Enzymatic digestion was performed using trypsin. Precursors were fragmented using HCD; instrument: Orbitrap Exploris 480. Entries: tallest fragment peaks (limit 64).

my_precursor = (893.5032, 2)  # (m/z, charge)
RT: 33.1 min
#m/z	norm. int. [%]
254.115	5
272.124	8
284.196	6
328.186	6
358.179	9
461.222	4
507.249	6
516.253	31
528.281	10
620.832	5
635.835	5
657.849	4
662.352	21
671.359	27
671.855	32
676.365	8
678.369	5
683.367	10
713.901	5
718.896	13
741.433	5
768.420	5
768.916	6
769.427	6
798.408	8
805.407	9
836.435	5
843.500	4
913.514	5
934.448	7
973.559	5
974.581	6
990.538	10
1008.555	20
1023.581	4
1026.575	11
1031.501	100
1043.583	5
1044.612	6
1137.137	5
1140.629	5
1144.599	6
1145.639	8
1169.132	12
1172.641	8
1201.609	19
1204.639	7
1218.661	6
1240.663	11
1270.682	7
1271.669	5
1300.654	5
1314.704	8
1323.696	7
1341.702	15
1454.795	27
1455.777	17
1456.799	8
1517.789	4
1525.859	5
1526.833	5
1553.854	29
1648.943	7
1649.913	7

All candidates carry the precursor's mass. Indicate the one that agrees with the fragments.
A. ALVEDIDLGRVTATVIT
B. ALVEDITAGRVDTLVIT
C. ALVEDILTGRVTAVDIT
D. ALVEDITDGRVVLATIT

The answer is ALVEDITAGRVDTLVIT, option B. For the b and y ions, the match counts are 4 for A, 11 for B, 3 for C and 4 for D.

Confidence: 99%
Fragment ions: b13++ isotope 671.86, b15 1553.85, b13++ 671.36, b14 1454.80, b13-H2O++ 662.35, b10-H2O 1008.56, b13 1341.70, b14-H2O++ 718.90, b10 1026.58, b12 1240.66, y11 1145.64, b13-H2O 1323.70, b16-NH3 1649.91, b16-H2O 1648.94, y10 1044.61, b15-NH3++ 768.92, b3 284.20, b15-H2O++ 768.42, y9 973.56, a15 1525.86, b12++ 620.83, y13-H2O++ 678.37